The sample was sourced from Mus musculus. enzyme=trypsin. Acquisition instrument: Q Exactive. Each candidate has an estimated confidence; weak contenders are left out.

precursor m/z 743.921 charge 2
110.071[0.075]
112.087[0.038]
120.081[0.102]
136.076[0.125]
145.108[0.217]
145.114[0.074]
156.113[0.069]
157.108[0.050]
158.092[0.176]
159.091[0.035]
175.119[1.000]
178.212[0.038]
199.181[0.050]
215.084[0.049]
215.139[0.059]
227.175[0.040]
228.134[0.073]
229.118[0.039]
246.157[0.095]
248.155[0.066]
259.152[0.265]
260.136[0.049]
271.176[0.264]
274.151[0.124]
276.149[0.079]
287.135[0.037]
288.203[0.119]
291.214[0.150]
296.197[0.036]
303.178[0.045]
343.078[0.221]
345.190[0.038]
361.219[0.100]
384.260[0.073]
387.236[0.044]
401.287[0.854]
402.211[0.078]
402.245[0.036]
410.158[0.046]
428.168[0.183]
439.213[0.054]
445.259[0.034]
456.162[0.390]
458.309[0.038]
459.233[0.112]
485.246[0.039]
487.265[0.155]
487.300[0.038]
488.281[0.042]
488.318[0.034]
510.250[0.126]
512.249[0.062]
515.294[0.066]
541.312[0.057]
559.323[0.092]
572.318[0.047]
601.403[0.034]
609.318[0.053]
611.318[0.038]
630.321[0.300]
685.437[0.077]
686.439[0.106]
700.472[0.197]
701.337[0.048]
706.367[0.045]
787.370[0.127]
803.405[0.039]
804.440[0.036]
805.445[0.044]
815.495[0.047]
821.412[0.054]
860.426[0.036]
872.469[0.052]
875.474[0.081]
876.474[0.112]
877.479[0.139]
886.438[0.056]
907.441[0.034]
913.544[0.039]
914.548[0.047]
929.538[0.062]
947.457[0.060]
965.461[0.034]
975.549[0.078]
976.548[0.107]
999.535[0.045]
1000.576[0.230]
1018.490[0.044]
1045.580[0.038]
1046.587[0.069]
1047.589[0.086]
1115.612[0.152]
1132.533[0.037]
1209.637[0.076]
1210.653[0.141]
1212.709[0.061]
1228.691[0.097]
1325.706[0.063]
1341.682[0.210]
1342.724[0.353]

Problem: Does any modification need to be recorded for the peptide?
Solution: Yes: an iTRAQ 4-plex tag on the N-terminus.

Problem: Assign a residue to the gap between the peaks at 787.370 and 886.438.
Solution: Gap: 99.068 | Match: valine (V) | Residue mass: 99.068

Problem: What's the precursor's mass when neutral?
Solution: (m/z − 1.00728) × 2 = 1485.827 Da.

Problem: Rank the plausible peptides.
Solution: {"[iTRAQ4plex]-NIDANDVLTVLR": "firm"}

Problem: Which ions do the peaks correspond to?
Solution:
- 175.119: y1
- 288.203: y2
- 488.318: y4
- 601.403: y5
- 700.472: y6
- 815.495: y7
- 929.538: y8
- 1000.576: y9
- 1115.612: y10
- 1228.691: y11
- 259.152: b1
- 487.265: b3
- 787.370: b6
- 886.438: b7
- 157.108: y1-H2O
- 158.092: y1-NH3
- 271.176: y2-NH3
- 112.087: imm R-NH3
- 145.108: whole tag

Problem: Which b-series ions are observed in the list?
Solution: b1, b3, b6 and b7.

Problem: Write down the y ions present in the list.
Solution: y1, y2, y4, y5, y6, y7, y8, y9, y10 and y11.